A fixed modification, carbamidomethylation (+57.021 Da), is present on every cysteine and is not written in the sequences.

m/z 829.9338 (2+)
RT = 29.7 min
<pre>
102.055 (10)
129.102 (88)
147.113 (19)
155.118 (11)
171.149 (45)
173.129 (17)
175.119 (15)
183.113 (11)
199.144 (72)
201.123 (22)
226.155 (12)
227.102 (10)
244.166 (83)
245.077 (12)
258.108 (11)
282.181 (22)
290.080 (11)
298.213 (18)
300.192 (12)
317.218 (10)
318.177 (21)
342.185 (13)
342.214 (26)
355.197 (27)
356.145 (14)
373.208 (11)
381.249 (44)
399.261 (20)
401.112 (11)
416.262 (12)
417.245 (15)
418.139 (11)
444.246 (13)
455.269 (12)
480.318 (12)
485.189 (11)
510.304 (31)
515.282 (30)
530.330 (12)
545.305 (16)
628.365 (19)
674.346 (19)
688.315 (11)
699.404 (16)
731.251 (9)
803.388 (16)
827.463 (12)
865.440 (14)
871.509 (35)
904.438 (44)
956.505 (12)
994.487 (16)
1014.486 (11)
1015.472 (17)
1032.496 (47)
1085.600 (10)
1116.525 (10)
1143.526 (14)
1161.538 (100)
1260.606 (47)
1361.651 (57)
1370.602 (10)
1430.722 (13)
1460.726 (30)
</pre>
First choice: VVVTVEQTEEELQR
Reliability: almost certain
Chemical formula: C70H119N19O27 | Calculated monoisotopic mass: 1657.8523 Da | Precursor mass error: +0.5 ppm | Intensity explained: 52% | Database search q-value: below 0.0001 | Protein's organism: Mus musculus | Precursor neutral mass: 1657.853 Da | Order taken from the database: L12-Q13
Ion assignments: y9 (1161.538); b2 (199.144); y11 (1361.651); y8 (1032.496); y10 (1260.606); a2 (171.149); y7 (904.438); b4-H2O (381.249); y12 (1460.726); internal-VVT-H2O (282.181); internal-VT (201.123); b4 (399.261); y5 (674.346); b3 (298.213); y8-NH3 (1015.472); internal-VT-CO (173.129); y4 (545.305); y6 (803.388); y1 (175.119); y9-H2O (1143.526); internal-VVT (300.192); b5-H2O (480.318); y3 (416.262); y8-H2O (1014.486); internal-VT-H2O (183.113); internal-EQ (258.108); imm. E (102.055)

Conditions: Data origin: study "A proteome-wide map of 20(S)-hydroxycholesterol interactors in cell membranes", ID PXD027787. The sample originates from Mus musculus. The sample: strain: NIH3T3; material: cell lysate; extract: biotinylated 20(S)-hydroxycholesterol probe pulldown. Digest: trypsin. Ion dissociation was performed by HCD.